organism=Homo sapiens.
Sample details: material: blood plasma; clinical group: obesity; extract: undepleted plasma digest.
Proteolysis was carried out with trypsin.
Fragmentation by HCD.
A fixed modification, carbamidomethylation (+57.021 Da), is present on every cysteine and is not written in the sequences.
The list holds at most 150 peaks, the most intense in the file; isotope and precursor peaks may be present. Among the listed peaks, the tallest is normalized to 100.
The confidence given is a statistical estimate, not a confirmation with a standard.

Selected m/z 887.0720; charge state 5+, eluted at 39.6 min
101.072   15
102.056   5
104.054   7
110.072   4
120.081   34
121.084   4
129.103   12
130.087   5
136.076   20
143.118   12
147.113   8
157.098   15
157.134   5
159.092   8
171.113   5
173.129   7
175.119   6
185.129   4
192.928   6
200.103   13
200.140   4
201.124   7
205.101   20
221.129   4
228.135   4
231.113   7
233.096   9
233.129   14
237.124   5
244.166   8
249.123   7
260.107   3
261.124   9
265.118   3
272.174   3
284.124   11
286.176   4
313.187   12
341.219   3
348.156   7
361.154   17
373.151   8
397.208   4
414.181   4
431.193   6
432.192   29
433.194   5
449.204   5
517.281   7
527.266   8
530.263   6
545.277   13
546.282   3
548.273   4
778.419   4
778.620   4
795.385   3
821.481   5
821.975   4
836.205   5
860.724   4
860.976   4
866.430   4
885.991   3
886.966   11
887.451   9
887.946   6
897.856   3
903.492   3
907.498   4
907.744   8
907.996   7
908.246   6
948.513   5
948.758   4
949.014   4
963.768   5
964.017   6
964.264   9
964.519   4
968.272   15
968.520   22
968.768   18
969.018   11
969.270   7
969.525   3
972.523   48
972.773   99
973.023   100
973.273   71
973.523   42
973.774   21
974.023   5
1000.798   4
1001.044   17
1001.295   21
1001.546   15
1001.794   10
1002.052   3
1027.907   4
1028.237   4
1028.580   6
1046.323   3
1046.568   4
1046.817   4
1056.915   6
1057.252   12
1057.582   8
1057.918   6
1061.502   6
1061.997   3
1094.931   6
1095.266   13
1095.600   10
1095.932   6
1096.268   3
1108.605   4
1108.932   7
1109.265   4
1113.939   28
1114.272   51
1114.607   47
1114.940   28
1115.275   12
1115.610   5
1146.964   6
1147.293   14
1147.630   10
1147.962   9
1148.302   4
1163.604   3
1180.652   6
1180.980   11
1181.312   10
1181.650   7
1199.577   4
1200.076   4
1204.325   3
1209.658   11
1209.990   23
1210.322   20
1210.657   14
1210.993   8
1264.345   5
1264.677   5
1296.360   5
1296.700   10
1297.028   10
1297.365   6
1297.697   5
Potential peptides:
1. TMQALPYSTVGNSNNYLHLSVLRTELRPGETLNVNFLLR - good
Modified residues: none
Chemical formula: C196H316N56O59S
Calculated monoisotopic mass: 4430.3169 Da
Precursor error: +1.5 ppm
Share of listed intensity explained: 41%
Backbone bonds with an ion: 13 of 38
Source protein: Complement C3 (C3, P01024)
Neutral mass: 4430.324 Da
Peak assignments: y1 175.119; y14 2+ 821.481; y26 3+ 1027.907; y27 3+ 1056.915; y28 3+ 1094.931; y29 3+ 1113.939; y30 3+ 1146.964; y31 3+ 1180.652; y32 3+ 1209.658; y34 3+ 1296.360; b2 233.096; b3 361.154; b4 432.192; b5 545.277; b4-H2O 414.181; b5-H2O 527.266; a2 205.101; a5 517.281; int. PGE 284.124; int. QAL 313.187; int. PYS 348.156; int. PYST 449.204; int. PYSTV 548.273; Q immonium 101.072; E immonium 102.056; M immonium 104.054; H immonium 110.072; F immonium 120.081; Y immonium 136.076; F immonium 13C 121.084; b4 13C 433.194; b5 13C 546.282; y26 3+ 13C 1028.237; y26 3+ 13C2 1028.580; y27 3+ 13C 1057.252; y27 3+ 13C2 1057.582; y27 3+ 13C3 1057.918; y28 3+ 13C 1095.266; y28 3+ 13C2 1095.600; y28 3+ 13C3 1095.932; y29 3+ 13C 1114.272; y29 3+ 13C2 1114.607; y29 3+ 13C3 1114.940; y30 3+ 13C 1147.293; y30 3+ 13C2 1147.630; y30 3+ 13C3 1147.962; y31 3+ 13C 1180.980; y31 3+ 13C2 1181.312; y31 3+ 13C3 1181.650; y32 3+ 13C 1209.990; y32 3+ 13C2 1210.322; y32 3+ 13C3 1210.657; y34 3+ 13C 1296.700; y34 3+ 13C2 1297.028; y34 3+ 13C3 1297.365